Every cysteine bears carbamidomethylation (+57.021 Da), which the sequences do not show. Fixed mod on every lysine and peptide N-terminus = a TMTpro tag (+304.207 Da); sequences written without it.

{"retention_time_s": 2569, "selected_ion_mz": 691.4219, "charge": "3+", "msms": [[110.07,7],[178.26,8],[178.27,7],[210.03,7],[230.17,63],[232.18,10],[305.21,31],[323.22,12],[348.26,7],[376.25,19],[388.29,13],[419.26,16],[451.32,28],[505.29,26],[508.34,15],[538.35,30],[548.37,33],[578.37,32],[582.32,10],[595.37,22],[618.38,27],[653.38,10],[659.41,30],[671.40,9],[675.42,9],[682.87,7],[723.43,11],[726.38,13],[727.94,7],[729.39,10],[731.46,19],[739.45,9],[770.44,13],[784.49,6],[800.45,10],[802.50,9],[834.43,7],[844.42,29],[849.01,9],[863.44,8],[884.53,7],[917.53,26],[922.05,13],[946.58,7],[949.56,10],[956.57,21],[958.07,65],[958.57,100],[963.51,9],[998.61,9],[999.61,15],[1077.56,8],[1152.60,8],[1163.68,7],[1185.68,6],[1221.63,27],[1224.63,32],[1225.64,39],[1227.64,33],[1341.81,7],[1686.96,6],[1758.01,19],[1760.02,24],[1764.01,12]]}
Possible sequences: {"AEIIADKQSGK": 0.99}
Modified residues: only the fixed ones | Intensity explained: 28% | Backbone bonds with an ion: 10 of 10 | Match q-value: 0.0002 | Species: Mus musculus | Precursor neutral mass: 2071.244 Da | Residues whose order the peaks leave open: none
Annotation: 451.32 (y1), 508.34 (y2), 595.37 (y3), 723.43 (y4), 578.37 (y5^2), 1341.81 (y7), 671.40 (y7^2), 727.94 (y8^2), 784.49 (y9^2), 849.01 (y10^2), 376.25 (b1), 505.29 (b2), 618.38 (b3), 731.46 (b4), 802.50 (b5), 917.53 (b6), 675.42 (b7^2), 739.45 (b8^2), 348.26 (a1), 305.21 (cleaved tag)

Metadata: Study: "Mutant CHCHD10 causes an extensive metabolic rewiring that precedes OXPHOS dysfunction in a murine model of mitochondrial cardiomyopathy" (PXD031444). The sample is from Mus musculus. Sample conditions: material: heart. Protease used: trypsin. These are HCD spectra acquired on Orbitrap Fusion Lumos.